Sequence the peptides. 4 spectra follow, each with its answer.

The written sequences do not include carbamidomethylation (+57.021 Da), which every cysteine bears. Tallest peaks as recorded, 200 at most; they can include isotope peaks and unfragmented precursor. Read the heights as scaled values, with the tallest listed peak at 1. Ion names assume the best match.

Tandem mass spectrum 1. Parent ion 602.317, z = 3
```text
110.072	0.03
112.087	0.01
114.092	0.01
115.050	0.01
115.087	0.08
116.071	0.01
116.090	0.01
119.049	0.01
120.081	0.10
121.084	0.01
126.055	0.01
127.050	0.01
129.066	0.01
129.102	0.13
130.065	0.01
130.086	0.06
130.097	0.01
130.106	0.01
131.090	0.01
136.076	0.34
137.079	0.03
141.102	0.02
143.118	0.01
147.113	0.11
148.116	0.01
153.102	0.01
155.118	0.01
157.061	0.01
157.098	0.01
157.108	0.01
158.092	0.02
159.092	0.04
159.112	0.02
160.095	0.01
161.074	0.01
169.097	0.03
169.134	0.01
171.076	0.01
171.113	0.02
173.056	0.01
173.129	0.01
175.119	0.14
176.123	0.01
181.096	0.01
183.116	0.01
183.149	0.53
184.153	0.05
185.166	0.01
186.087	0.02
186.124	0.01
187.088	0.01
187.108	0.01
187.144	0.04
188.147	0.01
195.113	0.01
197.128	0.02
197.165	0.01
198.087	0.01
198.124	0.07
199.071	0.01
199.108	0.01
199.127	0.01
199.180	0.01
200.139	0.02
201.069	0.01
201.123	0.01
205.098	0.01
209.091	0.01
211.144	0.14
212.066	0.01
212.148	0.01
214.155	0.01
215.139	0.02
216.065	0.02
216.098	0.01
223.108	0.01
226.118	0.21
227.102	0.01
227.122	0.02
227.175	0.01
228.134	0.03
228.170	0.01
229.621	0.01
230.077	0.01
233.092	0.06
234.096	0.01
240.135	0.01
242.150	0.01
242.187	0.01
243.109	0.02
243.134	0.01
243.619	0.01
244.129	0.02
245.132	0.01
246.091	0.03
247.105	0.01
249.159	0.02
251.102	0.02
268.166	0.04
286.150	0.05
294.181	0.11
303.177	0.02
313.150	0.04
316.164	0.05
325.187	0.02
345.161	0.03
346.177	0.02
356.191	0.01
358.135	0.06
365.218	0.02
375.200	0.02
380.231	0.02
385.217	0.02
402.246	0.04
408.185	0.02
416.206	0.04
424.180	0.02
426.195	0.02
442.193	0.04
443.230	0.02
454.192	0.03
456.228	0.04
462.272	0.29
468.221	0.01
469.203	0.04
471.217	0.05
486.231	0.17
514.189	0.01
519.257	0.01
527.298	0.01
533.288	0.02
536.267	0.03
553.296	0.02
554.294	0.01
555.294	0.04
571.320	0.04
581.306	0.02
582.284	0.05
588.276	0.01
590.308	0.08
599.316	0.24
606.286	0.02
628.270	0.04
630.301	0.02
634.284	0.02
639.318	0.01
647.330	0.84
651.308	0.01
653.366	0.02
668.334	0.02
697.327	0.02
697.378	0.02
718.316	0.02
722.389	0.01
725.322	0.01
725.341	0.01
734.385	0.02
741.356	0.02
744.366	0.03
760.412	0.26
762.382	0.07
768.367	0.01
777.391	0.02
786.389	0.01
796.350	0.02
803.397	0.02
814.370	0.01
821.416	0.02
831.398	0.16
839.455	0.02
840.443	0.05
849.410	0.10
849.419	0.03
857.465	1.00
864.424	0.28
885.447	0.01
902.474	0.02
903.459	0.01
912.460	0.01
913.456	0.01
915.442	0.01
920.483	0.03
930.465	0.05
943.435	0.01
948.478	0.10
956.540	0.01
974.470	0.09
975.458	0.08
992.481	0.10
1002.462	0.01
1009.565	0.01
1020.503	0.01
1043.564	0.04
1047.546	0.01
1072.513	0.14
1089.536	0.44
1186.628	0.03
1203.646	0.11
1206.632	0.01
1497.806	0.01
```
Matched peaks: y1 +R (175.119), y2 +Q (303.177), y3 +V (402.246), y4 +M (533.288), y5 +G (590.308), y6 +G (647.330), y7 +I (760.412), y8 +P (857.465), y9 +V (956.540), y10 +S (1043.564), y11 +Y (1206.632), b2 +KN[+0.9840] (244.129), b5 +GGQ (486.231), b5^2+ (243.619), b6 +I (599.316), b7 +Y (762.382), b8 +S (849.410), b9 +V (948.478), y1-H2O (157.108), y1-NH3 (158.092), y2-NH3 (286.150), y3-NH3 (385.217), y6-NH3 (630.301), y8-NH3 (840.443), b2-H2O (226.118), b2-NH3 (227.102), b4-NH3^2+ (171.076), b5-H2O (468.221), b5-NH3 (469.203), b6-H2O (581.306), b6-NH3 (582.284), b7-H2O (744.366), b8-H2O (831.398), b8-H2O^2+ (416.206), b9-H2O (930.465), a6 (571.320), a7 (734.385), a8 (821.416), a9 (920.483), int. GG (115.050), int. IG-CO (143.118), int. SV-CO (159.112), int. SV-H2O (169.097), int. VP-CO (169.134), int. IG (171.113), int. N[+0.9840]G (173.056), int. PI-CO (183.149), int. GQ (186.087), int. SV (187.108), int. VP (197.128), int. VQ-CO (200.139), int. PI (211.144), int. QI-CO (214.155), int. YS-CO (223.108), int. VQ (228.134), int. N[+0.9840]GG (230.077), int. YS-H2O (233.092), int. QI (242.150), int. GGQ (243.109), int. GGM (246.091), int. YS (251.102), int. PIG (268.166), int. PIGG (325.187), int. GGMV (345.161), int. GGQI (356.191), int. N[+0.9840]GGQ (358.135), int. PIGGM (456.228), int. PIGGMV (555.294), R-NH3 immonium (112.087), Y immonium (136.076), Y immonium M+1 (137.079), y1 M+1 (176.123), int. PI-CO M+1 (184.153), int. PI M+1 (212.148), b2-H2O M+1 (227.122), int. YS-H2O M+1 (234.096), b2 M+1 (245.132)
Top hit: KN[+0.9840]GGQIYSVPIGGMVQR
Posterior probability: 98%
Share of listed intensity explained: 61%
Bonds covered: 13 of 16
Measured neutral mass: 1803.929 Da
Order not fixed by the main ion series: K1-N2, G3-Q5

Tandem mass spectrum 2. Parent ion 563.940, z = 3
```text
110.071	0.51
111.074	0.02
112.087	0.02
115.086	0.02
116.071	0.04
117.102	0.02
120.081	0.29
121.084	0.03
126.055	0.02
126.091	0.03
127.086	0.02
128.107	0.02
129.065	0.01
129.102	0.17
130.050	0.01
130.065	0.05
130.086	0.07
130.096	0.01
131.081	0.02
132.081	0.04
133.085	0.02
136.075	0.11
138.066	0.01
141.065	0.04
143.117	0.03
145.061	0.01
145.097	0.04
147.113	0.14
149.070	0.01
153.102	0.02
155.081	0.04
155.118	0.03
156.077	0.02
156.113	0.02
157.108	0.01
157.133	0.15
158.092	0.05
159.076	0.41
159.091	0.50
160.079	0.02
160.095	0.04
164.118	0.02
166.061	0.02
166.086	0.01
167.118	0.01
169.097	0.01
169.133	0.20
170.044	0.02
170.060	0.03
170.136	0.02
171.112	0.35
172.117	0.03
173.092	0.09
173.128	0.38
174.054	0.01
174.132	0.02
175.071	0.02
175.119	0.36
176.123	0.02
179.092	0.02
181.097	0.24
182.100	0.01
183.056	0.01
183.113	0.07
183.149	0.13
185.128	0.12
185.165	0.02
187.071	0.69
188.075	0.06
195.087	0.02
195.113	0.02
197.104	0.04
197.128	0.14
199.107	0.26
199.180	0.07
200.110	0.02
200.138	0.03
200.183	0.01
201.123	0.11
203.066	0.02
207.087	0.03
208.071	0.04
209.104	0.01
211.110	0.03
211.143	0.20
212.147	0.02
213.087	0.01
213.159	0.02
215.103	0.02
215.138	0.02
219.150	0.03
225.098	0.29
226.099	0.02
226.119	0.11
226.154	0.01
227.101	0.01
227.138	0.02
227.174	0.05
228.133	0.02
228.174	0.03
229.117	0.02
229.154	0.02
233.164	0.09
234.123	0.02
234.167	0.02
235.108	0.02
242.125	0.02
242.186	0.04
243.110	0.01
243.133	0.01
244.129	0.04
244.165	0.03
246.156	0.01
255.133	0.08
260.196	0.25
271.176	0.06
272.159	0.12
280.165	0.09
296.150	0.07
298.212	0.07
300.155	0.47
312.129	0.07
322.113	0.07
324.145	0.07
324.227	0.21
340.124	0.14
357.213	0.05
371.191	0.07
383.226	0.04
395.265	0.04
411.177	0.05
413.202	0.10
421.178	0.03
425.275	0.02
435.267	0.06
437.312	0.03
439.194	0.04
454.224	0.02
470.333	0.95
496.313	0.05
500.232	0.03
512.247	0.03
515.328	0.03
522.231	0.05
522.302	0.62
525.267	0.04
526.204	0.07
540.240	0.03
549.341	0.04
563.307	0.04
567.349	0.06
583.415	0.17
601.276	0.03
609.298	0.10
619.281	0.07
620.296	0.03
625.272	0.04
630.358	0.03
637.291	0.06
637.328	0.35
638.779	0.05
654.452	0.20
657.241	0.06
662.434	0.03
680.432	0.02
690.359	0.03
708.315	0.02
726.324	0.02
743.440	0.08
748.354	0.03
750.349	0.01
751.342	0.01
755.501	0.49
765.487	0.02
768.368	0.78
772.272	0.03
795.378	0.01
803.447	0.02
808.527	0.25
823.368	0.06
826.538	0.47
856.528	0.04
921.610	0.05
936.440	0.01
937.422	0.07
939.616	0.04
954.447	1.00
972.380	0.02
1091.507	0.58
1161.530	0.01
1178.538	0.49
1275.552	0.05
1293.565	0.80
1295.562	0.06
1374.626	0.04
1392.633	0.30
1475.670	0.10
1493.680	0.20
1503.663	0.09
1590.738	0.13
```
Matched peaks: y1 +R (175.119), y3 +FI (435.267), y4 +S (522.302), y5 +D (637.328), y6 +M (768.368), y7 +W (954.447), y8 +H (1091.507), y9 +S (1178.538), y10 +N[+0.9840] (1293.565), y11 +V (1392.633), y12 +T (1493.680), y13 +P (1590.738), b2 +VP (197.128), y1-H2O (157.108), y1-NH3 (158.092), y2-NH3 (271.176), y5-NH3 (620.296), y6-NH3 (751.342), y7-H2O (936.440), y7-NH3 (937.422), y10-H2O (1275.552), y10-NH3^2+ (638.779), y11-H2O (1374.626), y12-H2O (1475.670), b3-H2O (280.165), a2 (169.133), int. PT-CO (171.112), int. TV-CO (173.128), int. N[+0.9840]S-CO (175.071), int. PT-H2O (181.097), int. TV-H2O (183.113), int. SH-CO (197.104), int. PT (199.107), int. TV (201.123), int. N[+0.9840]S (203.066), int. SH-H2O (207.087), int. VN[+0.9840] (215.103), int. SH (225.098), int. SF (235.108), int. HW-CO (296.150), int. N[+0.9840]SH-H2O (322.113), int. HW (324.145), int. N[+0.9840]SH (340.124), int. SHW (411.177), int. PTVN[+0.9840] (413.202), int. VN[+0.9840]SH (439.194), int. PTVN[+0.9840]S (500.232), int. N[+0.9840]SHW (526.204), int. PTVN[+0.9840]SH (637.291), H immonium (110.071), R-NH3 immonium (112.087), F immonium (120.081), W immonium (159.091), H immonium M+1 (111.074), F immonium M+1 (121.084), W immonium M+1 (160.095), a2 M+1 (170.136), int. PT-CO M+1 (172.117), int. TV-CO M+1 (174.132), y1 M+1 (176.123), int. PT-H2O M+1 (182.100), int. PT M+1 (200.110), int. SH M+1 (226.099)
Top hit: VPTVN[+0.9840]SHWMDSFIR
Posterior probability: 98%
Share of listed intensity explained: 53%
Bonds covered: 12 of 13
Measured neutral mass: 1688.798 Da
Order not fixed by the main ion series: F12-I13

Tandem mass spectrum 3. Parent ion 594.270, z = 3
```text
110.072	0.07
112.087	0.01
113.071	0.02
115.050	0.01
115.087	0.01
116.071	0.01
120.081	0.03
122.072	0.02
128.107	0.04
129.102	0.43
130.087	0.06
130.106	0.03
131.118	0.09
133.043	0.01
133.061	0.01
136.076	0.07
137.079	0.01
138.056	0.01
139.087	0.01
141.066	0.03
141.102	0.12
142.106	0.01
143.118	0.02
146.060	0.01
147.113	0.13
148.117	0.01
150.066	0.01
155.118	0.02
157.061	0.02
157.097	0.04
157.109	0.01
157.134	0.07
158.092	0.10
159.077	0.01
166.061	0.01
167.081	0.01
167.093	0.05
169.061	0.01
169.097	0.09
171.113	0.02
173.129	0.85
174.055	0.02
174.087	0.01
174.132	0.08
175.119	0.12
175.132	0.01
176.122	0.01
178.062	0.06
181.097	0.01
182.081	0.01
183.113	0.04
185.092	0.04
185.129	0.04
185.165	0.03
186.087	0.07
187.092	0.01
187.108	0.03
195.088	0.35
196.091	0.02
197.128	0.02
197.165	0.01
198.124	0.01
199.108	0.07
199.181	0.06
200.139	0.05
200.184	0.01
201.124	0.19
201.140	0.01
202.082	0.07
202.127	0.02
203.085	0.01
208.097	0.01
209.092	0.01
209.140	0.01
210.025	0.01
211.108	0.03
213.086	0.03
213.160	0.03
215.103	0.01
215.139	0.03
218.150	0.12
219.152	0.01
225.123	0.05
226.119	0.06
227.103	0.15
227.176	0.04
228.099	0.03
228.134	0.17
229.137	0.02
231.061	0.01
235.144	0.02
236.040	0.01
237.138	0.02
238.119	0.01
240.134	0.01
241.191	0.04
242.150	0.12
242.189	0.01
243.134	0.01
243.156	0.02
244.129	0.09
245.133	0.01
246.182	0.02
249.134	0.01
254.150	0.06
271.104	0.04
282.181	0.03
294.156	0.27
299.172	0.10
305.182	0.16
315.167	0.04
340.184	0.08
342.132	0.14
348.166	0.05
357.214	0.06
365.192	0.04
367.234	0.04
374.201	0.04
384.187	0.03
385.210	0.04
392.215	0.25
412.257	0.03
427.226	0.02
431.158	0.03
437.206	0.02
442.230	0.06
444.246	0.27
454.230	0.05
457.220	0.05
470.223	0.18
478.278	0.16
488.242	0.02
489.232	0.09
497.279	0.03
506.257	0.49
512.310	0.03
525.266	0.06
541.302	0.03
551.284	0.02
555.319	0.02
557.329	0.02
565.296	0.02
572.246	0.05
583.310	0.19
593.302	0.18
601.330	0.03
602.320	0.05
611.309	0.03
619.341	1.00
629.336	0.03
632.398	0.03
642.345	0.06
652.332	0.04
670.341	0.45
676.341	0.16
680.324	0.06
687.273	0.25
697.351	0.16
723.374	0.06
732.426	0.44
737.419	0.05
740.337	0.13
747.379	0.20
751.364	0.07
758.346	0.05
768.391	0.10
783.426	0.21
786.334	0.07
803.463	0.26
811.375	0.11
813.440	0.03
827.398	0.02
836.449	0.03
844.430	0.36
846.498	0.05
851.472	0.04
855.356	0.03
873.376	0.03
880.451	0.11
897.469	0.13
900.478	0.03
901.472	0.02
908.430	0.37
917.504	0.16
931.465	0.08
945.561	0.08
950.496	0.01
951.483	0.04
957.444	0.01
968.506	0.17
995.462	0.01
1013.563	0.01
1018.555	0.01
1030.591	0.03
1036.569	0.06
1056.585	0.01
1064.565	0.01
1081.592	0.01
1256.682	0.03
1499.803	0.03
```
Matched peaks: y1 +R (175.119), y2 +W[+3.9949] (365.192), y3 +L (478.278), y5 +M[+15.9949]D (740.337), y6 +A (811.375), y7 +P (908.430), y8 +S (995.462), b2 +GH (195.088), b3 +V (294.156), b4 +Y (457.220), b5 +D (572.246), b6 +D (687.273), b8 +VS (873.376), y1-H2O (157.109), y1-NH3 (158.092), y2-NH3 (348.166), y5-CH4SO (676.341), y6-CH4SO (747.379), y7-CH4SO (844.430), y8-CH4SO (931.465), y8-H2O^2+ (489.232), b8-H2O (855.356), a2 (167.093), H immonium (110.072), R-NH3 immonium (112.087), Y immonium (136.076), Y immonium M+1 (137.079), y1 M+1 (176.122), b2 M+1 (196.091)
Top hit: GHVYDDVSPAM[+15.9949]DLW[+3.9949]R
Posterior probability: 90%
Share of listed intensity explained: 22%
Bonds covered: 12 of 14
Measured neutral mass: 1779.788 Da
Order not fixed by the main ion series: G1-H2, M11-D12

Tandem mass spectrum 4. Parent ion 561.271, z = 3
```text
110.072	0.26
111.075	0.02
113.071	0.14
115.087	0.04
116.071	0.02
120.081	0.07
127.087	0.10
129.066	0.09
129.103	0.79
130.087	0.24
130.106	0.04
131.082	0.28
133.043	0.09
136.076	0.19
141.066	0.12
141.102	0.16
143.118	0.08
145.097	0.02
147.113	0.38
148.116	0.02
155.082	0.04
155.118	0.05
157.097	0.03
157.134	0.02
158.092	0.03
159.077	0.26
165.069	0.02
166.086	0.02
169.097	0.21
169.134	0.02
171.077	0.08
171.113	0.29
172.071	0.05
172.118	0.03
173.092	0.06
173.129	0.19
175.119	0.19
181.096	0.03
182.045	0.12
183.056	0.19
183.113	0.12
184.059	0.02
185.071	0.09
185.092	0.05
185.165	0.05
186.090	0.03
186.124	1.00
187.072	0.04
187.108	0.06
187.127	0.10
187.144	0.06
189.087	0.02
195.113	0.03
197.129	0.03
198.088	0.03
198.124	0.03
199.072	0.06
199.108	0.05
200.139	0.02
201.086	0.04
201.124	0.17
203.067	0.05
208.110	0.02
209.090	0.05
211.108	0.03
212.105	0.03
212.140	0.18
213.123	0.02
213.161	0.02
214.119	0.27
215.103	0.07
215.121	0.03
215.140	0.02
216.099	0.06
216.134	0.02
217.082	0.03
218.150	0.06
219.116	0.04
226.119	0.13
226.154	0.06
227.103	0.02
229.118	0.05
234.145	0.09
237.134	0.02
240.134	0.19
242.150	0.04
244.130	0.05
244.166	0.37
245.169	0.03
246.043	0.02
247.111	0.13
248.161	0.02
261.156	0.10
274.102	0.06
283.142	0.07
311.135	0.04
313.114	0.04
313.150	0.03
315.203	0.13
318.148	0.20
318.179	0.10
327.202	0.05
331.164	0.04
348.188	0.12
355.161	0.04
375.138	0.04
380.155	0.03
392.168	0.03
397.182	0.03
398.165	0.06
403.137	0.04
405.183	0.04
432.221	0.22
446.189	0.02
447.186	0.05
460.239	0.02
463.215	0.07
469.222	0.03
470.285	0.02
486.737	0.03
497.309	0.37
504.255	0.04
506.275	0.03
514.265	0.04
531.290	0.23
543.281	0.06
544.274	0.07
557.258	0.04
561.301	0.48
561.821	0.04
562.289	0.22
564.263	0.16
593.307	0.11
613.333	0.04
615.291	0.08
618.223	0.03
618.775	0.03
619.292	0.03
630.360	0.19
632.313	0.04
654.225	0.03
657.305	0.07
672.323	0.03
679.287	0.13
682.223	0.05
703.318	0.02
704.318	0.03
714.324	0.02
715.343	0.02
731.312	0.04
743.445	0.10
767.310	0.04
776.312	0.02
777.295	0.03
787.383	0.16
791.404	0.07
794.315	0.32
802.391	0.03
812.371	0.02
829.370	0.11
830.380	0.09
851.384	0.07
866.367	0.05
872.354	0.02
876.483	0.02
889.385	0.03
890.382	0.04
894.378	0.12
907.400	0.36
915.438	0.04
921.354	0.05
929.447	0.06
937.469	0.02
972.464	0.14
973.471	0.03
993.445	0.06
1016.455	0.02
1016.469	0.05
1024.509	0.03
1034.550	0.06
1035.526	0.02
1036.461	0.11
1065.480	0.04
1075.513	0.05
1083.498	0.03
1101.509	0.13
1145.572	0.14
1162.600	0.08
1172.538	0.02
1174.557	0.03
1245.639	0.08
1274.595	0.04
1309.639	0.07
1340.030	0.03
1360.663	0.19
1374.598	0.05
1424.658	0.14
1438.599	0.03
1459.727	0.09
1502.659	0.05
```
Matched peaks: y1 +K (147.113), y2 +N (261.156), y2^2+ (131.082), y3 +G (318.179), y4 +N (432.221), y5 +V (531.290), y6 +V (630.360), y7 +L (743.445), y10 +D[-18.0106]GH (1034.550), y11 +Q (1162.600), y12 +M[+15.9949] (1309.639), y13 +D (1424.658), b2 +GT (159.077), y1-H2O (129.103), y1-NH3 (130.087), y2-NH3 (244.130), y5-NH3 (514.265), y6-NH3 (613.333), y11-NH3 (1145.572), y12-CH4SO (1245.639), y13-CH4SO (1360.663), y13-NH3^2+ (704.318), y14-CH4SO (1459.727), b2-H2O (141.066), b3-H2O (240.134), b4-H2O (355.161), b9-H2O (921.354), H immonium (110.072), H immonium M+1 (111.075), y1-H2O M+1 (130.106), y1 M+1 (148.116)
Top hit: GTVDM[+15.9949]QD[-18.0106]GHLVVNGNK
Posterior probability: 85%
Share of listed intensity explained: 26%
Bonds covered: 12 of 15
Measured neutral mass: 1680.791 Da
Order not fixed by the main ion series: G1-T2, D7-H9

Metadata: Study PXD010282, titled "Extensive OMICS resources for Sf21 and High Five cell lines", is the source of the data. The study covers Spodoptera frugiperda and Trichoplusia ni. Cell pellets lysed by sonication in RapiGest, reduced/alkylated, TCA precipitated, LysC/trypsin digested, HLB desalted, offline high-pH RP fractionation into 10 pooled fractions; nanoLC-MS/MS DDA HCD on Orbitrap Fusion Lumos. Digestion was done with trypsin. Fragments with a clear isotope pattern were recalculated as singly charged ions.